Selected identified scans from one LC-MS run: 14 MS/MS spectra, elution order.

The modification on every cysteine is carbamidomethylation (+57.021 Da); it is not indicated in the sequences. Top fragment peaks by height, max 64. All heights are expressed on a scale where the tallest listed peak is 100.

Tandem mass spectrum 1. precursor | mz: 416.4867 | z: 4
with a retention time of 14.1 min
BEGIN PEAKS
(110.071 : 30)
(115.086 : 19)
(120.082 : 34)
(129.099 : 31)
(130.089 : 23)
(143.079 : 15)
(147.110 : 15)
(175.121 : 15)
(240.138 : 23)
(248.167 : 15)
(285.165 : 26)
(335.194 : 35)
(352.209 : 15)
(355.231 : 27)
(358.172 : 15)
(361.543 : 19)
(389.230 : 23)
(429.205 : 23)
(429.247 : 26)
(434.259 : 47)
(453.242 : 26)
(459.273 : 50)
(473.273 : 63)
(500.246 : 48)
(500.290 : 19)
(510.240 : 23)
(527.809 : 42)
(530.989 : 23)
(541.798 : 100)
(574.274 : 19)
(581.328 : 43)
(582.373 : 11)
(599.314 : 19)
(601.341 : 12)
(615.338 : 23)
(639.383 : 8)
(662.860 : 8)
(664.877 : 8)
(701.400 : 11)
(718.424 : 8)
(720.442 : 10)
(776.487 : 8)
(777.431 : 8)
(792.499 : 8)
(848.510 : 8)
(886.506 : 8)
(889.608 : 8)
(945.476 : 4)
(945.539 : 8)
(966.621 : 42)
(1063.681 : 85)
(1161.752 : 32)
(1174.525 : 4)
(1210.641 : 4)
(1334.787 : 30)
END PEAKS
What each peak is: y3 (335.194), y4 (434.259), y5 (581.328), y6+++ (240.138), b2 (285.165), b7++ (389.230), b9 (945.539), b9++ (473.273), b10++ (541.798), b10+++ (361.543), b11++ (615.338), b12++ (664.877), b8-NH3++ (429.247), H immonium (110.071), F immonium (120.082)
Putative IDs:
1) RQPAAPRPAHFVSTK | 90%

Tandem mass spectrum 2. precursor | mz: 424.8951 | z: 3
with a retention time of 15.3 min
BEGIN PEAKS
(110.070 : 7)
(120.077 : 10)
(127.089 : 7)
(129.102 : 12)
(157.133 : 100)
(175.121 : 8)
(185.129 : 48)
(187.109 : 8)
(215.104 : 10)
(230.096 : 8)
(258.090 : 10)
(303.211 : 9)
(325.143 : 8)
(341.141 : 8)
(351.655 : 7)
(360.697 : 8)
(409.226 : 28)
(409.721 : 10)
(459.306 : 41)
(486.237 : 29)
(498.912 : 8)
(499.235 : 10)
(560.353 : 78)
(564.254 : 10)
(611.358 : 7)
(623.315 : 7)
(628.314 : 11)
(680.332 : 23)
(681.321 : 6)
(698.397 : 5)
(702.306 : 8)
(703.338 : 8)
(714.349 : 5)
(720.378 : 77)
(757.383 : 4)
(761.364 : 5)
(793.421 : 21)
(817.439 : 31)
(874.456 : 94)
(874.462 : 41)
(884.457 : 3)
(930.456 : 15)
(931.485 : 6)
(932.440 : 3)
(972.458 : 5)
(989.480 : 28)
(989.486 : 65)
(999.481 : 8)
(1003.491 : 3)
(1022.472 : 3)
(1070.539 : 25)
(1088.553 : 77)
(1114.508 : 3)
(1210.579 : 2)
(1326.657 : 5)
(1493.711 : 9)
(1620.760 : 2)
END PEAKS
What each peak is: y1 (175.121), y2 (303.211), y4 (459.306), y5 (560.353), y6 (720.378), y6++ (360.697), y7 (817.439), y7++ (409.226), y8 (874.456), y9 (989.486), y10 (1088.553), b2 (185.129), y9-NH3 (972.458), y9-H2O++ (486.237), y10-H2O (1070.539), a2 (157.133), internal VD-CO (187.109), internal VD (215.104), internal PC-CO (230.096), internal PC (258.090)
Putative IDs:
1) ALVDGPCTGVKR | 99%

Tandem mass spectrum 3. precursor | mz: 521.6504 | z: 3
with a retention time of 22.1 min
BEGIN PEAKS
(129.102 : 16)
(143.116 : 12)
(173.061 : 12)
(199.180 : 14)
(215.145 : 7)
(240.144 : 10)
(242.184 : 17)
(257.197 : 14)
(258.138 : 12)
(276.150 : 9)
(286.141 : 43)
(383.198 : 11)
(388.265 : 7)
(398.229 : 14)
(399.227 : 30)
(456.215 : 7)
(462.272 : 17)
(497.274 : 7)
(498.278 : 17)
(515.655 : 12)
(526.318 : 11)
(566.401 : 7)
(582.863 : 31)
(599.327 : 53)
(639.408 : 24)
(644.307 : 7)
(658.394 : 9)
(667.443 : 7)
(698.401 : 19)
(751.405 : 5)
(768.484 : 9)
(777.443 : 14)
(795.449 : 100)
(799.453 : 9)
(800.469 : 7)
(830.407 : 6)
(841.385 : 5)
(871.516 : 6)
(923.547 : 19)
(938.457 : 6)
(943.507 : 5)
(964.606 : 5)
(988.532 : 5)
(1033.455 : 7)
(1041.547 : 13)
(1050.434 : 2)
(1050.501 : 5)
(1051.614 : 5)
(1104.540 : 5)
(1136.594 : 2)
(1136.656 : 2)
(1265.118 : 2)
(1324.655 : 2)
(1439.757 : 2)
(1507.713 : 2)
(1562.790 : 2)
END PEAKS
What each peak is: y4 (498.278), y5 (599.327), y6 (698.401), y7 (795.449), y7++ (398.229), y8 (923.547), y8++ (462.272), y9++ (526.318), y11++ (639.408), b3 (286.141), b4 (399.227), b7 (768.484), b9 (964.606), b11++ (582.863), y7-H2O (777.443), parent-H2O+++ (515.655), internal KK (257.197)
Putative IDs:
1) DGLIIKKPVTVHSR | 99%

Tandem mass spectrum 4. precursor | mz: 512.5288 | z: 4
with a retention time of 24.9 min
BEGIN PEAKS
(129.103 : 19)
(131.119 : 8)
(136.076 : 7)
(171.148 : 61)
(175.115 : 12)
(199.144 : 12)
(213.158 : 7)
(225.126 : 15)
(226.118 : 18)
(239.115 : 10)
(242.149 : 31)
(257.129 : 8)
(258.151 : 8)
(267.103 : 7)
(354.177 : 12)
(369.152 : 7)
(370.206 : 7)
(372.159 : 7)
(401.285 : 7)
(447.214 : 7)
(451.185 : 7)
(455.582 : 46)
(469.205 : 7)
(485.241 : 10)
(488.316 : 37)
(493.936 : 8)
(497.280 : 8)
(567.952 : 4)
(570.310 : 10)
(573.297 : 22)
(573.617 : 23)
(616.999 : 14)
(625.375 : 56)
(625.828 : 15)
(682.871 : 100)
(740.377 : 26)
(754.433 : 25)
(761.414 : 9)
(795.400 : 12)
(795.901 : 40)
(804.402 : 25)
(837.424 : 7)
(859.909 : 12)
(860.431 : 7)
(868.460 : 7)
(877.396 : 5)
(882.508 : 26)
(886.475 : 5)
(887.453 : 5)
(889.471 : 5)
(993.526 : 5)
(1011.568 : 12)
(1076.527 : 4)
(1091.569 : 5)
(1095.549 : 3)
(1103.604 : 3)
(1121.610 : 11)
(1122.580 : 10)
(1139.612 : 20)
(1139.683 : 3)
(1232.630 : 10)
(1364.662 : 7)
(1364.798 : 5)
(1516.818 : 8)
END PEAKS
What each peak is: y3 (401.285), y4 (488.316), y5 (625.375), y6 (754.433), y7 (882.508), y8 (1011.568), y9 (1139.612), y9++ (570.310), y11++ (682.871), y11+++ (455.582), y12++ (740.377), y13++ (804.402), y15+++ (616.999), b2 (199.144), y8-H2O++ (497.280), y9-H2O (1121.610), y9-NH3 (1122.580), y10-NH3++ (625.828), y13-H2O++ (795.400), y13-NH3++ (795.901), a2 (171.148), internal VL (213.158), internal PQ (226.118), internal LQ (242.149), internal PQQ (354.177), internal LQQ (370.206), internal QQDP (469.205)
Putative IDs:
1) VVLQQDPQQEKEHSILR | 99%

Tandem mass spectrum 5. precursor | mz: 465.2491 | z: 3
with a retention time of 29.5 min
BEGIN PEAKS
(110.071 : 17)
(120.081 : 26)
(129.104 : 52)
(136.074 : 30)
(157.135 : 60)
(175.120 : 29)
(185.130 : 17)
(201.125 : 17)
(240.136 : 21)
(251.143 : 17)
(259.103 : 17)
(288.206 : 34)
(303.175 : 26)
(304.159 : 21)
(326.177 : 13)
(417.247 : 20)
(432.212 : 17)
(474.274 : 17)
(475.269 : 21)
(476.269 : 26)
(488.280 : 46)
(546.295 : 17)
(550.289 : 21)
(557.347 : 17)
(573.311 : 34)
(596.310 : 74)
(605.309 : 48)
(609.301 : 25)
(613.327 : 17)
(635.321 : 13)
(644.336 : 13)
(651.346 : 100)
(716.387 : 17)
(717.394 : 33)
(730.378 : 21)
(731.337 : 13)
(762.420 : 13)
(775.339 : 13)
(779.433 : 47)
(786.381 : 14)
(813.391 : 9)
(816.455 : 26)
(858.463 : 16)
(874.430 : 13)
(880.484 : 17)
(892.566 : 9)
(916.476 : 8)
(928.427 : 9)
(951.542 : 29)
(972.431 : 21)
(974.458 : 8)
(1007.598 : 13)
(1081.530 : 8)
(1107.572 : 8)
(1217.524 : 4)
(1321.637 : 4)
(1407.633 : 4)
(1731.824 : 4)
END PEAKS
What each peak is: y1 (175.120), y2 (304.159), y3 (417.247), y4 (488.280), y5 (651.346), y5++ (326.177), y6 (779.433), y7 (880.484), y8 (951.542), y8++ (476.269), y10++ (605.309), b2 (185.130), y6-NH3 (762.420), y10-H2O++ (596.310), a2 (157.135), Y immonium (136.074)
Putative IDs:
1) ALEEATKYALER | 99%

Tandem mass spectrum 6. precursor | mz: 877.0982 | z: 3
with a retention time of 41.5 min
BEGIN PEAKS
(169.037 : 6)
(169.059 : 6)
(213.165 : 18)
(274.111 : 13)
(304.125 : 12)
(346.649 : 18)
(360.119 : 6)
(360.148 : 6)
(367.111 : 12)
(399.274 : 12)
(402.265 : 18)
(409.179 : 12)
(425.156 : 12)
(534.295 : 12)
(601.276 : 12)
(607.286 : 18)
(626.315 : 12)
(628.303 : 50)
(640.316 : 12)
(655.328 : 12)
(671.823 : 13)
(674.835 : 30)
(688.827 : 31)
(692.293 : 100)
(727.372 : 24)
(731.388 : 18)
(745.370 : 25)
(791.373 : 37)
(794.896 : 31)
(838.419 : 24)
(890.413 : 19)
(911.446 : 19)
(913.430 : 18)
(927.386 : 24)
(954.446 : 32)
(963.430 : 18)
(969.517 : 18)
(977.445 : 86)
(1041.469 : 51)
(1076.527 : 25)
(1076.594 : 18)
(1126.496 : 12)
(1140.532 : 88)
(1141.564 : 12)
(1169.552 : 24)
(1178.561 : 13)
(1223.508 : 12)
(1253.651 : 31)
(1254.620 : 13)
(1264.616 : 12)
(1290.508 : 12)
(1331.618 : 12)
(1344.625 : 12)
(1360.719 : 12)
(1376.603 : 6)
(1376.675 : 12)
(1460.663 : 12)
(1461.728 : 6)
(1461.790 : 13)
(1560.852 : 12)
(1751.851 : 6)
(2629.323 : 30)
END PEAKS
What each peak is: y6 (692.293), y6++ (346.649), y7 (791.373), y8 (954.446), y9 (1041.469), y10 (1140.532), b12 (1376.675), b12++ (688.827), b13++ (745.370), b14++ (794.896), b15++ (838.419), y6-CH4SO (628.303), y7-CH4SO (727.372), y10-CH4SO (1076.527), b16-NH3++ (911.446), internal PDM(+15.99) (360.119)
Putative IDs:
1) KANIRDNQDGTYLVSYVPDM(+15.99)TGR | 90%

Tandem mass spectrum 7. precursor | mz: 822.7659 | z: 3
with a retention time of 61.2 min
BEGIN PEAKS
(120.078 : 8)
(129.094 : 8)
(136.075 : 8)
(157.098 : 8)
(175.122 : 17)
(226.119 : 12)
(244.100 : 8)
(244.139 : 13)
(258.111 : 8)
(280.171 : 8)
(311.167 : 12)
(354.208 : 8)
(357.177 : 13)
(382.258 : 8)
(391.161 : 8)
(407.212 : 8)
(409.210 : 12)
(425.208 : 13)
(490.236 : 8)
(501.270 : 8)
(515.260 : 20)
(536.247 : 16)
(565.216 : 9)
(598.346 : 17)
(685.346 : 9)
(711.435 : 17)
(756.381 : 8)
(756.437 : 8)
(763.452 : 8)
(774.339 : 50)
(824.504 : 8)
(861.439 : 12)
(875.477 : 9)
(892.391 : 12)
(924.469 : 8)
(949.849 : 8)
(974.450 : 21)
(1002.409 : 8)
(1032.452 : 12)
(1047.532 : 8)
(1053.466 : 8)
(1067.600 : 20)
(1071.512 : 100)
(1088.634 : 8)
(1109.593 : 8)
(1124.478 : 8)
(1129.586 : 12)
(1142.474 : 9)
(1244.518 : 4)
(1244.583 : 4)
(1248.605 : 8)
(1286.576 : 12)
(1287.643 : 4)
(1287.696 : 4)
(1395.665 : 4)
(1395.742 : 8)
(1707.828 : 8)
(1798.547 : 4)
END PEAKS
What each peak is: y1 (175.122), y4 (515.260), y7 (774.339), y9 (974.450), y10 (1071.512), y10++ (536.247), y12 (1286.576), b5 (598.346), b6 (711.435), b9 (1067.600), internal QP (226.119), internal IQD (357.177)
Putative IDs:
1) VLKEQIIQDLSQPSISGDNPER | 90%

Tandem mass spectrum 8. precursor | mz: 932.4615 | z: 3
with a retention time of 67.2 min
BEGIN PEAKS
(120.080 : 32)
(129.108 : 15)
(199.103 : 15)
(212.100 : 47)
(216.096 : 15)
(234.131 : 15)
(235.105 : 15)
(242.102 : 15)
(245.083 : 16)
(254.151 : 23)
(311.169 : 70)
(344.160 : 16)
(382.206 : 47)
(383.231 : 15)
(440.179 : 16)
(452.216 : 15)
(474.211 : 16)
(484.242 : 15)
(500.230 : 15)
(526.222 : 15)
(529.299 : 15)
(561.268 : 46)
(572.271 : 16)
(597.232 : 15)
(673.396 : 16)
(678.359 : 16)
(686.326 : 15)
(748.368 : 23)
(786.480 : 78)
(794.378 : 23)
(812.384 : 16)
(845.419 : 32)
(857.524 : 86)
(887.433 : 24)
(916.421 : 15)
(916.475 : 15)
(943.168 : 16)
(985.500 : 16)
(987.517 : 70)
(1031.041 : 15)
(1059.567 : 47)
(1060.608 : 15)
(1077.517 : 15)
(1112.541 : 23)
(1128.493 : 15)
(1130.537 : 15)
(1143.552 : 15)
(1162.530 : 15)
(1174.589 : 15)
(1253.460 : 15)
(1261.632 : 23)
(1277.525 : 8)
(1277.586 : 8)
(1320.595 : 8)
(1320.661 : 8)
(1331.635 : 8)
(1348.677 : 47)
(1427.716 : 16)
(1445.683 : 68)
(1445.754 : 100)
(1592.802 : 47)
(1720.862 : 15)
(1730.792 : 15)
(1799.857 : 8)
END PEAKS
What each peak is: y5 (673.396), y6 (786.480), y7 (857.524), y9 (1059.567), y10 (1174.589), y11 (1261.632), y12 (1348.677), y14 (1592.802), y15 (1720.862), y18++ (987.517), y20++ (1112.541), y23+++ (845.419), b5 (572.271), y12-NH3 (1331.635), y13-H2O (1427.716), internal PGV (254.151), internal PNV (311.169), internal PGVQ (382.206), internal PNVYS (561.268), F immonium (120.080)
Putative IDs:
1) FNPNVYSPGVQFPSSDSDALELQKR | 85%

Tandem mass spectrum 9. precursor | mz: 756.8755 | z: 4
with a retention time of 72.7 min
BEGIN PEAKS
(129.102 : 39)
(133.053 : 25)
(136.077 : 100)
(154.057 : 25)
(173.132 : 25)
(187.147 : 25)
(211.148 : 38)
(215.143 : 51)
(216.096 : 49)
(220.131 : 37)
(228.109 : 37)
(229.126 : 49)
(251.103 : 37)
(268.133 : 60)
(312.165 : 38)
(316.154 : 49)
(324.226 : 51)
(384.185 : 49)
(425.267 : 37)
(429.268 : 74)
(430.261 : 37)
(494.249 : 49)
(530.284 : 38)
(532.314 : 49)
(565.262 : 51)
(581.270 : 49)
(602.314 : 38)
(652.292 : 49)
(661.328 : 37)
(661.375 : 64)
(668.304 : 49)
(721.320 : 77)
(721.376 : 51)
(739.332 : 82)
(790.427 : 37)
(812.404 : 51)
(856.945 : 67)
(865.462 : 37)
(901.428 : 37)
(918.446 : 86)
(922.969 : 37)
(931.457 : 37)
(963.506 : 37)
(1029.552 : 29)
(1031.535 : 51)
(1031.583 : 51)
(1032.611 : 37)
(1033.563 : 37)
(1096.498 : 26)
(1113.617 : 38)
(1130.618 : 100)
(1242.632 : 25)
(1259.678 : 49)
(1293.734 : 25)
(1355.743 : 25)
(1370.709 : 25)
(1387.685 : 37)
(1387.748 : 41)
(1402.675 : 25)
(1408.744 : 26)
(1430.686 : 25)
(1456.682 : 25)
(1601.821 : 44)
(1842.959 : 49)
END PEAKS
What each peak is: y4 (532.314), y5 (661.375), y7 (918.446), y8 (1031.535), y9 (1130.618), y10 (1259.678), y13 (1601.821), y15 (1842.959), b5 (565.262), b6 (652.292), b7 (739.332), y1-H2O (129.102), y7-NH3 (901.428), y10-NH3 (1242.632), y11-NH3 (1370.709), b4-H2O (384.185), b7-H2O (721.320), b25-H2O++ (1430.686), Y immonium (136.077)
Putative IDs:
1) ASKDYSSVESQLQDVQEVLQEETRQK | 90%

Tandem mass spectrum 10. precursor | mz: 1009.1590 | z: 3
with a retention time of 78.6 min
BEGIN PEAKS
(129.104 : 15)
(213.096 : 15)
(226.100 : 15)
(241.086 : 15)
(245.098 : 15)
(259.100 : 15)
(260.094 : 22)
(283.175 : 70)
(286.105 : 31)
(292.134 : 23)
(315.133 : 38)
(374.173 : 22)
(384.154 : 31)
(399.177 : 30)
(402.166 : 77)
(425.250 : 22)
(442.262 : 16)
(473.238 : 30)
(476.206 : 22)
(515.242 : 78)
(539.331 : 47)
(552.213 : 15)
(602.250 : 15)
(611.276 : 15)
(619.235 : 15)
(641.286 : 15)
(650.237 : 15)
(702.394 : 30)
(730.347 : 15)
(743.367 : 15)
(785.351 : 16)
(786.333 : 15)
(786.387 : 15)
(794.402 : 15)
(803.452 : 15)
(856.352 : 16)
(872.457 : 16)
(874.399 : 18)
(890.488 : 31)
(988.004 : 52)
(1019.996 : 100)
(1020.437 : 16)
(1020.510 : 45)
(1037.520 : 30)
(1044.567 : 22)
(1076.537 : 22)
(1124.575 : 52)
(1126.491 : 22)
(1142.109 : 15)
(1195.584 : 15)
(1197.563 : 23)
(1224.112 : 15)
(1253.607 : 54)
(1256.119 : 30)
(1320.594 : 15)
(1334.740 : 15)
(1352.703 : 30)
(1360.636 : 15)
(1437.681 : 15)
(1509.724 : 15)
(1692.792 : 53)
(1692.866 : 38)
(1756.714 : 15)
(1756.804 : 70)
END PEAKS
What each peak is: y5 (539.331), y6 (702.394), y7 (803.452), y8 (890.488), y10 (1124.575), y11 (1253.607), y12 (1352.703), y15 (1756.804), y18++ (1019.996), y19++ (1076.537), y22++ (1256.119), b5 (402.166), b6 (515.242), b8 (743.367), b9 (874.399), y4-NH3 (425.250), y8-H2O (872.457), y9-NH3 (1020.510), y21-H2O++ (1197.563), y22-CH4SO++ (1224.112), b5-H2O (384.154), internal PM(+15.99) (245.098), internal GDAA (315.133), internal EMI (374.173)
Putative IDs:
1) SGDAAIVEMIPGKPM(+15.99)CVESFSTYPPLGR | 90%

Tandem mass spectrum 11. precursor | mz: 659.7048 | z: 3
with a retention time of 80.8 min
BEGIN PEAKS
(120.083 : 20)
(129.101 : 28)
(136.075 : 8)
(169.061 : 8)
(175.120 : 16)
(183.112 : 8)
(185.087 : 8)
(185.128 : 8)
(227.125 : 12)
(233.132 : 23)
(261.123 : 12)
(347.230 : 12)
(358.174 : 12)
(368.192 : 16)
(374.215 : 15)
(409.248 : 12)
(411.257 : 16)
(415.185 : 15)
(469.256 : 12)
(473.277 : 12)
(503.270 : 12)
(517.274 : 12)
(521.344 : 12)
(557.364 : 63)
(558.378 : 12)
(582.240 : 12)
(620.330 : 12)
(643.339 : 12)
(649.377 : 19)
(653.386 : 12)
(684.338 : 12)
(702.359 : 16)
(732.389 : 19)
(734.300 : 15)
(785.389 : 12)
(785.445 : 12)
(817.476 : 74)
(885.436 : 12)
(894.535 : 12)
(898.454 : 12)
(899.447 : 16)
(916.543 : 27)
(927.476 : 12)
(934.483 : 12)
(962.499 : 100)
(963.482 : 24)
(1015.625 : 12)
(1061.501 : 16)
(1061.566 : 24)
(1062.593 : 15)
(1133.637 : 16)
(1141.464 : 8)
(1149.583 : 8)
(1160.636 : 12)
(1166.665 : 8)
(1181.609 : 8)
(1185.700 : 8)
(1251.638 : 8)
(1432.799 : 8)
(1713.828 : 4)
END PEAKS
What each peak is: y3 (347.230), y5 (557.364), y7 (817.476), y7++ (409.248), y8 (916.543), y9 (1015.625), b8 (962.499), b9 (1061.566), b10 (1160.636), y1-H2O (129.101), b3-NH3 (368.192), b12-NH3++ (702.359), internal PY (261.123), internal PYP (358.174), F immonium (120.083), Y immonium (136.075)
Putative IDs:
1) VREFSITEVVPYPISLK | 90%

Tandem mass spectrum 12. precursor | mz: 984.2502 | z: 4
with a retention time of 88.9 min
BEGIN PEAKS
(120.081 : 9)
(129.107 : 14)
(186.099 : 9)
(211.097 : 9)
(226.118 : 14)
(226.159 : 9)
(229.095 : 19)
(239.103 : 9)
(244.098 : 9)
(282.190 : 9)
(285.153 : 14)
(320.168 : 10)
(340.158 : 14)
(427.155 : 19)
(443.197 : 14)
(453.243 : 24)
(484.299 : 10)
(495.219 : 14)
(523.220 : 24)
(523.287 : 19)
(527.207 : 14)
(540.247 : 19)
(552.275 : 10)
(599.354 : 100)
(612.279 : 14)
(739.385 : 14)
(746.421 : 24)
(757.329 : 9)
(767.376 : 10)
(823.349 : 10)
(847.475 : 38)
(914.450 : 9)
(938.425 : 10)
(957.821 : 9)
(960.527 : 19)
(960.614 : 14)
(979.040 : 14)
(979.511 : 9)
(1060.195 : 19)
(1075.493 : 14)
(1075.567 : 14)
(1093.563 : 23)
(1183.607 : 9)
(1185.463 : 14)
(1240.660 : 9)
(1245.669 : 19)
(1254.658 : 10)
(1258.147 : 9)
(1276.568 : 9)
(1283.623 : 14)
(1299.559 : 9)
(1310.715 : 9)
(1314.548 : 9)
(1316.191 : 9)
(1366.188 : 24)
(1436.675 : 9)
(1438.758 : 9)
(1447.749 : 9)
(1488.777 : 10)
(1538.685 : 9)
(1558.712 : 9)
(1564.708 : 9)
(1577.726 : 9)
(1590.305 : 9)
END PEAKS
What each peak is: y5 (599.354), y6 (746.421), y7 (847.475), y8 (960.527), y9 (1075.567), y11 (1245.669), y13 (1488.777), y17++ (979.040), y19++ (1093.563), y22++ (1258.147), y24++ (1366.188), y25++ (1447.749), y28+++ (1060.195), b6-NH3 (527.207), internal NGL (285.153), internal PQN (340.158), internal PQNI (453.243), F immonium (120.081)
Putative IDs:
1) VSEGNGLVVGQYTDSLETQHAFIKDAVDITFPQNIK | 90%

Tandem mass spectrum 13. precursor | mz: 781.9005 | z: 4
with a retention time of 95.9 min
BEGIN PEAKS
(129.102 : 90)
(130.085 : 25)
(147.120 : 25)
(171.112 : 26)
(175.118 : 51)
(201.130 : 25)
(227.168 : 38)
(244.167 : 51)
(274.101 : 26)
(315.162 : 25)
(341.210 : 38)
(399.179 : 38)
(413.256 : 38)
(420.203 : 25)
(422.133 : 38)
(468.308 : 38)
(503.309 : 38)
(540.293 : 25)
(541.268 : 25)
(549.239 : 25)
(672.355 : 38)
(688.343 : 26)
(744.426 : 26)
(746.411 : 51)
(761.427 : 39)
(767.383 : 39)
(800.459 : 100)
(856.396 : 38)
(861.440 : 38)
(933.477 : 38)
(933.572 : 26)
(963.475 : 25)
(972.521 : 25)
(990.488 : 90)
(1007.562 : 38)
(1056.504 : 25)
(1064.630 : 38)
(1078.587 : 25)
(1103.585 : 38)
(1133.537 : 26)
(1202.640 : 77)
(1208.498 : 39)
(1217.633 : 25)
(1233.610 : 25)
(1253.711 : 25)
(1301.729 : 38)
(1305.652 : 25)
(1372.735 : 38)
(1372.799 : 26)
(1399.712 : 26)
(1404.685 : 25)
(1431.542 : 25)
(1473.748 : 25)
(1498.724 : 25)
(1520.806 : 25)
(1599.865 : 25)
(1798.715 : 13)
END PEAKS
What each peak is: y1 (175.118), y6 (746.411), y7 (861.440), y8 (990.488), y9 (1103.585), y10 (1202.640), y11 (1301.729), y12 (1372.735), y14 (1599.865), y18++ (1007.562), b3-H2O (422.133), b10-H2O (1208.498)
Putative IDs:
1) EYM(+15.99)LKETAEDSLVNLAVVIEDVKSQER | 90%

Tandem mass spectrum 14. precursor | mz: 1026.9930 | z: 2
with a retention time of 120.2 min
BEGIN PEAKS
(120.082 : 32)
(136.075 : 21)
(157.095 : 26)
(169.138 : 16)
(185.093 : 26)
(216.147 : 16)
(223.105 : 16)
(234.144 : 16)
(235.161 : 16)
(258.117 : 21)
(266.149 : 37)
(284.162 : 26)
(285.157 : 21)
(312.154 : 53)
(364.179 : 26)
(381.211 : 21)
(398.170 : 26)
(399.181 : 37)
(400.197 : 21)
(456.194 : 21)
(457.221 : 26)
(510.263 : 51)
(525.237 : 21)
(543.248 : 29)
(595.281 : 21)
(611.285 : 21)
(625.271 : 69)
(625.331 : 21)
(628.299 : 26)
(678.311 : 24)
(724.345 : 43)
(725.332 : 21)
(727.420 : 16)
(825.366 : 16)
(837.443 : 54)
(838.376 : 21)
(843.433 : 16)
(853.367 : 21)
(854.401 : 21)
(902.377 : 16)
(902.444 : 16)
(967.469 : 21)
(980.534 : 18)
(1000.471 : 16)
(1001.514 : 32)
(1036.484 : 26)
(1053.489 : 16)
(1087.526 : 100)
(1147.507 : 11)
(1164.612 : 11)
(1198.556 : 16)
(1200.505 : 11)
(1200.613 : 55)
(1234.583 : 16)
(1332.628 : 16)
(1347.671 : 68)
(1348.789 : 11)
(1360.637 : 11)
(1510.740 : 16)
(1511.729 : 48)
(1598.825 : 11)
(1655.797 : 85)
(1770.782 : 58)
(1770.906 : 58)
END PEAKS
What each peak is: y2 (234.144), y3 (381.211), y4 (510.263), y5 (625.271), y6 (724.345), y7 (837.443), y9 (1087.526), y10 (1200.613), y11 (1347.671), y12 (1510.740), b2 (185.093), b3 (284.162), b4 (399.181), b6 (543.248), b8 (853.367), b10 (1053.489), b3-H2O (266.149), b6-H2O (525.237), b11-H2O (1198.556), a2 (157.095), internal PVD (312.154), internal SYF (398.170), F immonium (120.082), Y immonium (136.075)
Putative IDs:
1) SPVDGSYFISYIVDEFSK | 99%

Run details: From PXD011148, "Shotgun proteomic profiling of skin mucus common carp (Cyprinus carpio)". Organism(s): Cyprinus carpio. Digestion was done with trypsin. Source instrument: TripleTOF 5600.